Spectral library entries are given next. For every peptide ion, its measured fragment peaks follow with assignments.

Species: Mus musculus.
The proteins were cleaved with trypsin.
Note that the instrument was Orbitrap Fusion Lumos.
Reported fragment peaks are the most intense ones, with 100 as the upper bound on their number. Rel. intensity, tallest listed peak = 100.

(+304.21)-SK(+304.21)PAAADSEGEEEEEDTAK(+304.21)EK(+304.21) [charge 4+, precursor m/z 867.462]
115.336, int 6
120.034, int 8
139.245, int 9
146.328, int 8
147.694, int 9
149.192, int 8
149.202, int 9
149.211, int 17
149.230, int 15
174.153, int 9
180.396, int 8
193.263, int 10
230.170, int 78
232.177, int 18
233.180, int 42
255.820, int 10
305.215, int 66 = cleaved tag
318.659, int 10
319.736, int 11
388.288, int 50
392.247, int 32 = b(1)+
398.780, int 17
409.272, int 15
412.779, int 51 = b(2)++
421.985, int 13
445.897, int 11
451.320, int 74 = y(1)+
482.827, int 14
496.824, int 21 = b(4)++
518.343, int 20
541.854, int 12
554.369, int 12
580.363, int 52 = y(2)+
632.857, int 13
650.891, int 14
663.412, int 12
668.892, int 21 = b(8)++
669.428, int 17
714.914, int 22 = y(7)++
719.913, int 15
762.422, int 15
807.428, int 18
824.551, int 40 = b(2)+
835.979, int 53
838.520, int 13
850.512, int 27
857.552, int 16
858.967, int 15
1002.016, int 18
1012.665, int 20 = y(3)+
1020.504, int 15
1024.620, int 16
1063.677, int 35 = b(5)+
1079.555, int 14
1089.615, int 13
1094.617, int 20
1134.714, int 15 = b(6)+
1168.084, int 14
1184.753, int 83 = y(5)+
1203.073, int 12
1249.741, int 100 = b(7)+
1369.707, int 12
1465.818, int 26 = b(9)+
1482.382, int 13
1495.744, int 14
1515.835, int 16
1567.760, int 12
1570.290, int 13
1651.877, int 25 = b(11)+
1725.417, int 28
1780.929, int 28 = b(12)+
1909.963, int 19 = b(13)+
2219.089, int 16
2285.073, int 19
2644.282, int 25
3145.559, int 22
3291.662, int 14
3306.686, int 60
Certainty: confident

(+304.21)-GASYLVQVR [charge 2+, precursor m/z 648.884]
110.071, int 8
112.087, int 5 = R-NH3 immonium
136.076, int 5 = Y immonium
158.092, int 9 = y(1)-NH3+
169.134, int 5
173.150, int 4
175.119, int 47 = y(1)+
176.160, int 4
179.170, int 5
197.128, int 4
230.170, int 44
232.177, int 9
245.125, int 5
253.165, int 3
257.161, int 4 = y(2)-NH3+
304.130, int 3
305.215, int 42 = cleaved tag
319.194, int 9
321.209, int 5
323.225, int 7
336.221, int 8
362.236, int 5 = b(1)+
367.210, int 4
376.289, int 12
385.220, int 3 = y(3)-NH3+
388.289, int 12
390.304, int 6
398.240, int 4
402.246, int 4 = y(3)+
404.283, int 29
406.261, int 7
418.299, int 18
419.260, int 3
432.221, int 19
433.274, int 4 = b(2)+
441.246, int 10
447.253, int 6
451.321, int 41
458.273, int 12
468.330, int 4
491.320, int 4
502.761, int 3
503.352, int 12
520.305, int 9 = b(3)+
522.358, int 5
531.384, int 5
538.347, int 4
554.373, int 3
566.347, int 16
576.370, int 3
588.901, int 4
593.392, int 12
602.900, int 4
607.376, int 4
616.436, int 6
627.416, int 4
640.369, int 8 = precursor-NH3++
658.390, int 4
681.377, int 8
683.369, int 24 = b(4)+
695.932, int 11
703.431, int 5
707.460, int 7
709.390, int 6
727.396, int 16
731.462, int 10
738.428, int 4
764.446, int 9
766.445, int 7
768.457, int 4 = a(5)+
794.461, int 10
796.454, int 22 = b(5)+
809.378, int 5
812.482, int 6
822.469, int 6
840.481, int 14
846.494, int 12
864.496, int 15 = y(7)+
879.531, int 7
892.489, int 15
893.523, int 12
893.999, int 3
935.538, int 4 = y(8)+
992.601, int 5
993.537, int 6
1008.673, int 4
1023.584, int 4 = b(7)+
1036.605, int 4
1064.620, int 3
1065.586, int 5
1067.617, int 10
1068.589, int 8
1106.603, int 4
1118.609, int 11
1135.641, int 43
1136.628, int 100
1164.619, int 5
1167.634, int 8
1169.632, int 4
1208.608, int 4
Certainty: confident

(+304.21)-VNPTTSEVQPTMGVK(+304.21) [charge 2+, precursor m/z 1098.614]
113.840, int 7
120.241, int 10
138.054, int 16
141.037, int 8
149.199, int 12
149.208, int 18
149.227, int 11
157.753, int 9
190.292, int 10
191.072, int 14
204.085, int 14
230.170, int 27
233.180, int 25
247.692, int 11
305.214, int 38 = cleaved tag
352.390, int 12
373.548, int 11
376.287, int 36 = a(1)+
404.282, int 81 = b(1)+
451.319, int 66 = y(1)+
518.326, int 84 = b(2)+
548.372, int 18
607.409, int 57 = y(3)+
719.067, int 14
738.449, int 22 = y(4)+
936.548, int 100 = y(6)+
1033.541, int 18 = b(7)+
1047.593, int 19
1067.102, int 22
1095.998, int 14
1132.618, int 21 = b(8)+
1196.619, int 14
1255.938, int 13
1260.675, int 24 = b(9)+
1480.823, int 17
1678.887, int 21 = y(13)+
Certainty: confident

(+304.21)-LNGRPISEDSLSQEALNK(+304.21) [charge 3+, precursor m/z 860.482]
157.134, int 7 = AL-CO internal
173.149, int 11
178.309, int 7
183.149, int 10
185.128, int 7 = AL internal
216.098, int 20 = SQ internal
222.157, int 7
230.170, int 85
232.177, int 8
296.204, int 9
305.214, int 81 = cleaved tag
336.200, int 9
345.141, int 9 = SQE internal
373.236, int 16 = b(4)++
388.288, int 46
406.204, int 13
410.247, int 9
418.298, int 26 = b(1)+
440.283, int 18
451.320, int 87 = y(1)+
466.033, int 7
468.278, int 22
504.294, int 7
532.341, int 14 = b(2)+
548.336, int 14 = y(2)-NH3+
550.391, int 20
565.363, int 99 = y(2)+
569.326, int 16
586.841, int 9
591.349, int 8
608.264, int 7
627.366, int 7
640.363, int 18
665.415, int 11
673.879, int 8
678.447, int 44 = y(3)+
703.440, int 8
728.438, int 25 = b(4)-NH3+
745.464, int 8 = b(4)+
749.485, int 46 = y(4)+
753.447, int 26
778.426, int 13 = b(12)-H2O++
783.714, int 8
796.447, int 12
837.961, int 7
855.143, int 41
878.528, int 22 = y(5)+
934.024, int 7
938.580, int 10 = b(6)-NH3+
942.989, int 9 = b(15)-NH3++
951.496, int 19 = b(15)++
955.612, int 8
958.550, int 8
967.541, int 18
983.481, int 13
989.562, int 13 = y(6)-NH3+
1058.058, int 8
1074.075, int 8
1093.619, int 12 = y(7)+
1129.585, int 11
1138.611, int 9
1140.574, int 10
1171.669, int 9 = b(8)+
1176.143, int 8
1179.762, int 8
1195.640, int 8
1286.700, int 100 = b(9)+
1293.732, int 10 = y(9)+
1300.625, int 9
1304.710, int 10
1325.681, int 9
1356.691, int 8
1373.734, int 40 = b(10)+
1458.827, int 35 = a(11)+
1486.824, int 16 = b(11)+
1545.821, int 11
1546.859, int 11
1547.773, int 9
1556.848, int 9
1573.833, int 8
1573.847, int 13 = b(12)+
1648.836, int 10
1676.849, int 11
1683.902, int 15 = b(13)-H2O+
1701.915, int 22 = b(13)+
1802.958, int 25 = a(14)+
1813.935, int 21 = b(14)-NH3+
1830.954, int 44 = b(14)+
1874.966, int 9
1902.996, int 50
1971.036, int 10
1975.005, int 9
1975.978, int 10
1988.080, int 10
2016.085, int 9
2130.125, int 17
2402.275, int 8
2406.303, int 12
2408.291, int 26
2419.299, int 19
Certainty: confident

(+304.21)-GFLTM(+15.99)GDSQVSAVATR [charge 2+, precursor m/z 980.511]
175.118, int 7 = y(1)+
230.169, int 4
233.179, int 3
259.138, int 3 = y(2)-NH3+
276.165, int 2 = y(2)+
305.213, int 3 = cleaved tag
330.175, int 2 = y(3)-NH3+
347.203, int 4 = y(3)+
362.234, int 8 = b(1)+
376.161, int 2
393.186, int 7
446.270, int 2 = y(4)+
481.307, int 13 = a(2)+
489.223, int 1
491.232, int 3
494.180, int 3
509.302, int 13 = b(2)+
517.307, int 4 = y(5)+
521.762, int 1
552.344, int 4
565.278, int 2
587.314, int 1 = y(6)-NH3+
594.391, int 3 = a(3)+
604.338, int 5 = y(6)+
620.300, int 1
622.385, int 12 = b(3)+
639.411, int 3
679.408, int 1
695.439, int 3 = a(4)+
703.407, int 2 = y(7)+
723.433, int 9 = b(4)+
806.471, int 2 = b(5)-CH4SO+
831.465, int 3 = y(8)+
863.488, int 1 = b(6)-CH4SO+
870.467, int 1 = b(5)+
880.354, int 1
882.366, int 1
918.497, int 33 = y(9)+
958.486, int 1
978.517, int 9 = b(7)-CH4SO+
1033.520, int 2 = y(10)+
1042.516, int 3 = b(7)+
1065.551, int 1 = b(8)-CH4SO+
1090.545, int 8 = y(11)+
1116.520, int 1
1129.551, int 2 = b(8)+
1147.567, int 18
1173.583, int 8 = y(12)-CH4SO+
1193.606, int 3 = b(9)-CH4SO+
1210.505, int 1
1227.503, int 1
1231.592, int 3
1237.588, int 2 = y(12)+
1256.592, int 3
1274.631, int 12 = y(13)-CH4SO+
1292.677, int 3 = b(10)-CH4SO+
1302.627, int 1
1338.631, int 3 = y(13)+
1387.717, int 5 = y(14)-CH4SO+
1451.717, int 2 = y(14)+
1534.779, int 4 = y(15)-CH4SO+
1549.812, int 2 = b(13)-CH4SO+
1591.802, int 2
1648.816, int 1
1663.829, int 1
1666.845, int 4 = b(14)-H2O+
1695.858, int 1
1697.848, int 1
1717.850, int 2
1734.870, int 10
1735.873, int 27
1763.855, int 1
1785.887, int 1 = b(15)+
1787.871, int 1
1798.871, int 3
1813.806, int 2
1825.930, int 2
1831.817, int 4
1851.969, int 4
1877.998, int 5
1896.008, int 100
1941.997, int 3
Certainty: confident

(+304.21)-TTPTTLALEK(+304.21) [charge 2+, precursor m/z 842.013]
110.071, int 5
110.336, int 3
123.613, int 4
149.219, int 9
149.228, int 5
152.998, int 4
173.149, int 5
175.118, int 11
177.548, int 5
178.308, int 5
179.128, int 4
179.169, int 6
179.408, int 4
200.924, int 4
230.169, int 52
232.176, int 12
249.002, int 5
270.624, int 4
272.170, int 7
280.578, int 5
282.144, int 8
305.213, int 43 = cleaved tag
359.225, int 12
362.234, int 12
378.267, int 7 = a(1)+
385.243, int 12
388.253, int 10
388.288, int 11
406.261, int 74 = b(1)+
430.298, int 6
446.273, int 7
451.319, int 86 = y(1)+
458.293, int 23
459.496, int 5
463.283, int 18
479.312, int 14 = a(2)+
489.297, int 23 = b(2)-H2O+
507.309, int 99 = b(2)+
562.349, int 6 = y(2)-H2O+
577.384, int 5
580.360, int 52 = y(2)+
605.881, int 6
678.417, int 9
687.395, int 5 = b(4)-H2O+
693.444, int 41 = y(3)+
705.407, int 16 = b(4)+
726.405, int 5
744.419, int 7
762.422, int 7
764.481, int 42 = y(4)+
765.909, int 5
778.451, int 6
788.439, int 8 = b(5)-H2O+
794.408, int 12
806.456, int 25 = b(5)+
810.992, int 6
824.500, int 15
875.523, int 7
877.566, int 14 = y(5)+
891.548, int 7 = a(6)+
901.526, int 9 = b(6)-H2O+
919.541, int 34 = b(6)+
963.588, int 6
973.569, int 6
978.611, int 14 = y(6)+
990.574, int 28 = b(7)+
991.577, int 60
1021.603, int 6
1103.656, int 16 = b(8)+
1104.661, int 35
1176.712, int 31 = y(8)+
1177.715, int 100
1232.698, int 14 = b(9)+
1233.704, int 45
1277.757, int 7 = y(9)+
1278.764, int 37
1379.808, int 19
1451.839, int 10
1454.857, int 21
1482.878, int 6
1505.870, int 12
1506.850, int 13
1508.870, int 14
1511.880, int 15
1517.741, int 5
1522.883, int 66
1639.989, int 25
1665.994, int 37
Certainty: confident